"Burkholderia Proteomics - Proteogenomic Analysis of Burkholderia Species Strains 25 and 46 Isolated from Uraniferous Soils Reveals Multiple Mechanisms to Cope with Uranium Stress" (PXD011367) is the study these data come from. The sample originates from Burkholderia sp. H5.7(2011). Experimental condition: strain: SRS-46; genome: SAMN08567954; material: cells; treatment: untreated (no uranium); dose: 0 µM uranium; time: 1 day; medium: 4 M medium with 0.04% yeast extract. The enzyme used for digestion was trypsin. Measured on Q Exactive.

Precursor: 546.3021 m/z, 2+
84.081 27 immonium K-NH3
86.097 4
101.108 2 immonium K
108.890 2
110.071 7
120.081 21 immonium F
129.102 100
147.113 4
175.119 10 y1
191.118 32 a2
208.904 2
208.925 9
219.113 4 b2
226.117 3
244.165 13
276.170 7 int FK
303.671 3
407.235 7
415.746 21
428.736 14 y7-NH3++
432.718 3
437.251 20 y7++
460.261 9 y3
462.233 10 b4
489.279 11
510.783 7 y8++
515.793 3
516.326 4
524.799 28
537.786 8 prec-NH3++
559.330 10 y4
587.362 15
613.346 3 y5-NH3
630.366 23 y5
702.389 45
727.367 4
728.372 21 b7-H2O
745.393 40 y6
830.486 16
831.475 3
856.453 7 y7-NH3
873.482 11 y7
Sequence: AFKDAVNK(carb)R (confidence 85%)
Modifications: carbamylation on K8 | Elemental formula: C47H78N16O14 | Share of listed intensity explained: 48% | Backbone bonds with an ion: 7 of 8 | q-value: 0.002 | Protein match: Bacterial DNA-binding family protein (hupB, A0A081V8L5)